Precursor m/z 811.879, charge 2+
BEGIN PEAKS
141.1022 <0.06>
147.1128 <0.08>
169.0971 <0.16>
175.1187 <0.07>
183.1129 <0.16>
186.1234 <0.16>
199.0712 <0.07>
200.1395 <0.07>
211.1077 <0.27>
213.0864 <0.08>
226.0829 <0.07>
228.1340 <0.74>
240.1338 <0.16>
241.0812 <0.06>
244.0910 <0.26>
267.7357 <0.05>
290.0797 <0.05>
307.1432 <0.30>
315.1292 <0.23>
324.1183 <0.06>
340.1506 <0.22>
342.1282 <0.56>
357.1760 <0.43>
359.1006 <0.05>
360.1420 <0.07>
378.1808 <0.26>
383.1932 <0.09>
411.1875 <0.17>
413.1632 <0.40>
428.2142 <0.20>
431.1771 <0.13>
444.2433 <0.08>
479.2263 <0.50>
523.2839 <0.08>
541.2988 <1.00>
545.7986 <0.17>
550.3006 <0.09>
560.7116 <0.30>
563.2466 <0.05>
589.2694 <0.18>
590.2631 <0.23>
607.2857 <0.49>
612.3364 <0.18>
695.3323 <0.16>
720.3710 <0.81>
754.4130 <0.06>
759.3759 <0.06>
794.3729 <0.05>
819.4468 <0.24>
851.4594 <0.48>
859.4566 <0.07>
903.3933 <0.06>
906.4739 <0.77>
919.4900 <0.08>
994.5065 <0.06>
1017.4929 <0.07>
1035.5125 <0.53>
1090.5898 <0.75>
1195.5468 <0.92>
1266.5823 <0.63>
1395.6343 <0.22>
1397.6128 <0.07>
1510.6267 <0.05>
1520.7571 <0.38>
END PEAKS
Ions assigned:
147.11 y1
200.14 a2
211.11 b2-NH3
226.08 int. NE-H2O
228.13 b2
244.09 int. NE
290.08 int. C(cam)E
307.14 y2
315.13 int. NEA
340.15 b3-NH3
357.18 b3
378.18 y3
411.19 b4-NH3
428.21 b4
479.23 y4
589.27 y5-H2O
590.26 y5-NH3
607.29 y5
720.37 y6
819.45 y7
903.39 b8
906.47 y8
1017.49 y9-H2O
1035.51 y9
1195.55 y10
1266.58 y11
1395.63 y12
Candidates:
  LNEAC(cam)ESVIQTAC(cam)K (99%)
Mods: carbamidomethylation on C5 and carbamidomethylation on C13; Calculated mass: 1621.7440 Da; Share of listed intensity explained: 58%; Backbone bonds with an ion: 12 of 13; Source protein: Golgi apparatus protein 1 (GLG1, Q92896); Observed mass: 1621.743 Da

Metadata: Taxon: Homo sapiens. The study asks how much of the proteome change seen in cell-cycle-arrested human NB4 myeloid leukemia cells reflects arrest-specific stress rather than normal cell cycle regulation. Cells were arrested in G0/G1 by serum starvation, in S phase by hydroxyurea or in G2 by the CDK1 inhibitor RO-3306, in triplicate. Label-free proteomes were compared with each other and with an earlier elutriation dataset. Experimental condition: strain: NB4; material: cells; medium: RPMI-1640; method: label-free nanoLC-MS/MS, Q Exactive, Top10 HCD. Peptide fragmentation: HCD.